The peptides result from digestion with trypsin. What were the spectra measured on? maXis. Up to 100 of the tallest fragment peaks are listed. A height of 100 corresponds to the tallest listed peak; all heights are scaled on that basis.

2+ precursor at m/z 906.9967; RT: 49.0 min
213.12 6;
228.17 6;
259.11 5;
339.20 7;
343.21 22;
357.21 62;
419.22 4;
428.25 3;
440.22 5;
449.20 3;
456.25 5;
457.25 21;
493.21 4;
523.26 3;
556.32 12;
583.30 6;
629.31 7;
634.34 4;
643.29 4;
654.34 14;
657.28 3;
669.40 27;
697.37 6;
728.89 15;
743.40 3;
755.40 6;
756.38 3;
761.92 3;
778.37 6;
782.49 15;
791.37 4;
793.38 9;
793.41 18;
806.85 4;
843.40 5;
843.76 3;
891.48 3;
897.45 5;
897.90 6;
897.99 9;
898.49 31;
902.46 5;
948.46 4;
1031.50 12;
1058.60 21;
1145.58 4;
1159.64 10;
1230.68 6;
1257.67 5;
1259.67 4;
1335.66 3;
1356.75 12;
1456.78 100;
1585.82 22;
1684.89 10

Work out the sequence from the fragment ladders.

The precursor at m/z 906.9967, charge 2+, has a neutral mass of 1811.979 Da.

Start at 19.018 (water plus a proton) and follow the y series from the C-terminus:
y? 343.21: +324.19 = a gap that this step does not resolve
y? 457.25: +114.04 = N
y? 556.32: +99.07 = V
y? 669.40: +113.08 = L/I
y? 782.49: +113.09 = L/I
y? 1058.60: +276.11 = tentatively E + F, order unknown
y? 1159.64: +101.04 = T
y? 1230.68: +71.04 = A
y? 1456.78: +226.10 = tentatively E + P, order unknown
y? 1585.82: +129.04 = E
y? 1684.89: +99.07 = V
The whole peptide (MH+) lies 128.10 above the last y ion, matching K

We read the b series from the N-terminus, starting from a proton (1.007):
b2 228.17: +227.16 = tentatively K + V, order unknown
b3 357.21: +129.04 = E
b5 583.30: +226.09 = tentatively E + P, order unknown
b6 654.34: +71.04 = A
b7 755.40: +101.06 = T
b8 902.46: +147.06 = F
b9 1031.50: +129.04 = E
b11 1257.67: +226.17 = perhaps L/I + L/I
b12 1356.75: +99.08 = V

Together the steps give KVE<gap 226.09>ATFELLVN<gap 324.19>, with each open stretch written as its mass. Each L may be isoleucine.

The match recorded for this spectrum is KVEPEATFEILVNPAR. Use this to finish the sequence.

The gap of 226.09 is PE, calculated 226.095.
The gap of 324.19 is PAR, calculated 324.191.
The peptide's calculated mass is 1811.978 Da.

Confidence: 99%
Peak labels:
b2	228.17
b3-18	339.20
y3	343.21
b3	357.21
y4-17	440.22
EATF internal	449.20
y4	457.25
y5	556.32
b5	583.30
b6	654.34
y6	669.40
y13^2+	728.89
b7	755.40
y7	782.49
y14^2+	793.41
precursor-18^2+	897.99
precursor-17^2+	898.49
b8	902.46
b9	1031.50
y9	1058.60
y10	1159.64
y11	1230.68
b11	1257.67
b12	1356.75
y13	1456.78
y14	1585.82
y15	1684.89